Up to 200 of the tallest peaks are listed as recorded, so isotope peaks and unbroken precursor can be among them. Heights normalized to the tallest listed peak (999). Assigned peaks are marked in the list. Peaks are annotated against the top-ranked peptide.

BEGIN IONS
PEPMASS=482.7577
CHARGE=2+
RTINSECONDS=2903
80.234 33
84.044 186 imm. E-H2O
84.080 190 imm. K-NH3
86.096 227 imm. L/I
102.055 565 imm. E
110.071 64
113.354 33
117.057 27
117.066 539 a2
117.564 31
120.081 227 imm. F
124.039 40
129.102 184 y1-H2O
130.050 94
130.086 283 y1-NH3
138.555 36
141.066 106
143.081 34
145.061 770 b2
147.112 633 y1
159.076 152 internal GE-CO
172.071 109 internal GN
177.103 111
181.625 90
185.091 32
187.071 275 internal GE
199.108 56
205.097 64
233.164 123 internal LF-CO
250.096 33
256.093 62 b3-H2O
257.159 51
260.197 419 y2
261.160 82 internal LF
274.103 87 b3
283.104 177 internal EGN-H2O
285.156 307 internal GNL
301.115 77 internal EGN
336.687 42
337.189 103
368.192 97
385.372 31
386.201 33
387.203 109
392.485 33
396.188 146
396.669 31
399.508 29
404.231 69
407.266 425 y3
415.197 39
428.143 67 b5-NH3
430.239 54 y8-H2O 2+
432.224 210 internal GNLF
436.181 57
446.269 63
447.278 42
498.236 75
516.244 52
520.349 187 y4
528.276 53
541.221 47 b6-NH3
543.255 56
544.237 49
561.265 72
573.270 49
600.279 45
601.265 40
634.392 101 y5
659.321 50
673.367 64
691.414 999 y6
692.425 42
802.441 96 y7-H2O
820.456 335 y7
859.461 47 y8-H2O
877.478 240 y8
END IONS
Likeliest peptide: SGEGNLFIK - 99%
Modified residues: none; Formula: C43H69N11O14; Theoretical neutral mass: 963.5025 Da; Explained intensity: 77%; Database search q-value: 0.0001; Observed mass: 963.501 Da; Cleavage: one end was not made by the enzyme; Order taken from the database: none

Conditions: Derived from Arabidopsis thaliana. Recorded for this sample: genotype: DCS1 overexpression (YFP tag); treatment: immunoprecipitation bait DCS1 (YFP tag). The protease here was trypsin. Instrument: Orbitrap Fusion, HCD.